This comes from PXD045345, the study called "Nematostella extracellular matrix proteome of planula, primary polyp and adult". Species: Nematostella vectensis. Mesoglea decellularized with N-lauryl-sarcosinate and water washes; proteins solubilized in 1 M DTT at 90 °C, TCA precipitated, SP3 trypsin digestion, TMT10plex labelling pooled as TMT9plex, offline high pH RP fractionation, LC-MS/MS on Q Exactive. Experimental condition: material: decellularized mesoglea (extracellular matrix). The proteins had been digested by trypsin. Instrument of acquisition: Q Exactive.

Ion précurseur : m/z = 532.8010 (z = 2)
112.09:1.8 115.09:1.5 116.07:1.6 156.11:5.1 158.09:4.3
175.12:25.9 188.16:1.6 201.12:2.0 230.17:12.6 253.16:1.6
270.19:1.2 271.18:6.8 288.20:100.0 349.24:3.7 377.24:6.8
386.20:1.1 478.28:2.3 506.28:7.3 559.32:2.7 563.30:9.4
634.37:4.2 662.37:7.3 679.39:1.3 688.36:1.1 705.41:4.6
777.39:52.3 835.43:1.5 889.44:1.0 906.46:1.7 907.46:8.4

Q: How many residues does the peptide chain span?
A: The peptide has 7 residues.

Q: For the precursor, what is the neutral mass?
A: The value is 1063.587 Da, the product of (m/z − 1.00728) and 2.

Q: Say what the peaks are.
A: 175.12 is y1 +R; 288.20 is y2 +I; 559.32 is y5 +GVD; 688.36 is y6 +E; 377.24 is b1 +(+229.16)-F; 506.28 is b2 +E; 563.30 is b3 +G; 662.37 is b4 +V; 777.39 is b5 +D; 158.09 is y1-NH3; 270.19 is y2-H2O; 271.18 is y2-NH3; 386.20 is y3-NH3; 349.24 is a1; 478.28 is a2; 634.37 is a4; 112.09 is imm(R-NH3); 230.17 is tag ion

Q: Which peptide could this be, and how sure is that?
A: (+229.16)-FEGVDIR (prob. 0.99)

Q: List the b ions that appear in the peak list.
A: b1, b2, b3, b4 and b5.